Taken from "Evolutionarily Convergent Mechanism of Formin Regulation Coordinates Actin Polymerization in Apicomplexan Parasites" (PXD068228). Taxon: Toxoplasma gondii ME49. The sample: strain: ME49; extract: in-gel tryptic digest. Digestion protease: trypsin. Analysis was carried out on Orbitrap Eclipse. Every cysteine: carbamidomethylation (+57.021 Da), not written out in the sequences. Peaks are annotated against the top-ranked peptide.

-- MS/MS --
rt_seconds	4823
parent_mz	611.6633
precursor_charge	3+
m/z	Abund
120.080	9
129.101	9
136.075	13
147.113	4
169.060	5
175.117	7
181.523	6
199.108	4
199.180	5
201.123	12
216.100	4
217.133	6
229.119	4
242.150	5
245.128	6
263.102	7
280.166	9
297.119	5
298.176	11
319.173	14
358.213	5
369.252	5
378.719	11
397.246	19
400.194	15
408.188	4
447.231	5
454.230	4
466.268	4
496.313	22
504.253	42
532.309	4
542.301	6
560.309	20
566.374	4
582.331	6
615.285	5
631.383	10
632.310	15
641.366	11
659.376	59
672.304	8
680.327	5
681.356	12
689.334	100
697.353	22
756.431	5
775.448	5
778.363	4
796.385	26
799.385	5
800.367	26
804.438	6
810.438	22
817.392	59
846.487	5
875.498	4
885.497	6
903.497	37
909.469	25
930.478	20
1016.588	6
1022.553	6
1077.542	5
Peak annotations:
175.117	y1+
319.173	y3+
447.231	y4+
504.253	y5+
632.310	y6+
689.334	y7+
817.392	y8+
930.478	y9+
1077.542	y10+
298.176	b3+
397.246	b4+
496.313	b5+
659.376	b6+
756.431	b7+
903.497	b8+
1016.588	b9+
245.128	y2-NH3+
615.285	y6-NH3+
672.304	y7-NH3+
799.385	y8-H2O+
800.367	y8-NH3+
400.194	y8-H2O++
280.166	b3-H2O+
641.366	b6-H2O+
369.252	a4+
631.383	a6+
875.498	a8+
199.108	PT internal
201.123	TV internal
242.150	LQ internal
358.213	PFL internal
560.309	PTVVY internal
120.080	imm. F
136.075	imm. Y
Shortlist: {"VPTVVYPFLQGQGQGSR": "high, 98%"}
Theoretical neutral mass: 1831.9581 Da; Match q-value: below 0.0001; Protein match: Rhoptry neck protein RON8 (RON8, S8F1T4); Location: 726-742